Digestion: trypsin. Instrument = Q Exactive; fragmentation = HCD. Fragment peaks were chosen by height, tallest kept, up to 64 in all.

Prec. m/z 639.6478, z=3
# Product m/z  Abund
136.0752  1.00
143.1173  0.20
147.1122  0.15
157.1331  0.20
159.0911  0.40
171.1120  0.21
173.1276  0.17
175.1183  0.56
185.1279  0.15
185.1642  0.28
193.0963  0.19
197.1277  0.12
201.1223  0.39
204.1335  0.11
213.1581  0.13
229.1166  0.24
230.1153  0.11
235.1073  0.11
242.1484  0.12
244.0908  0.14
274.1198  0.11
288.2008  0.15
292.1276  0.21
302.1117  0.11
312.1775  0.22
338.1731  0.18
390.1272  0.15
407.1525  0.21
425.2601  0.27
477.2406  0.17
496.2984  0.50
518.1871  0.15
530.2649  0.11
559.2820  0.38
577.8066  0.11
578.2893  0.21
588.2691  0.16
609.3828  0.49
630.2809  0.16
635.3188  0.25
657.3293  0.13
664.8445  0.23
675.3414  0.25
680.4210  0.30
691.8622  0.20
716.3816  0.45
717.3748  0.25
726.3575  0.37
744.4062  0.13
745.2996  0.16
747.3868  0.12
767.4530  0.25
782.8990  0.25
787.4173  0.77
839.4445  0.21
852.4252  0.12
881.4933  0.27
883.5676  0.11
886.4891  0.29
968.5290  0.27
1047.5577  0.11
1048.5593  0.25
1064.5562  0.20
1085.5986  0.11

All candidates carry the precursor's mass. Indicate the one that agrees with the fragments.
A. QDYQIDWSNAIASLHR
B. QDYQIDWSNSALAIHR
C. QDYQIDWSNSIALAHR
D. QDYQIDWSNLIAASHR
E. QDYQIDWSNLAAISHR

B fits best. Matching b and y ions: 11 for A, 14 for B, 12 for C, 10 for D and 10 for E.

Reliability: 0.99
Fragment assignments:
136.08 Y immonium
175.12 y1
496.30 y4
609.38 y5
159.09 W immonium
680.42 y6
881.49 y8
425.26 y3
968.53 y9
767.45 y7
635.32 y11^2
312.18 y2
407.15 b3
691.86 y12^2
630.28 b5-H2O
518.19 b4-NH3
390.13 b3-NH3
244.09 b2
577.81 y10^2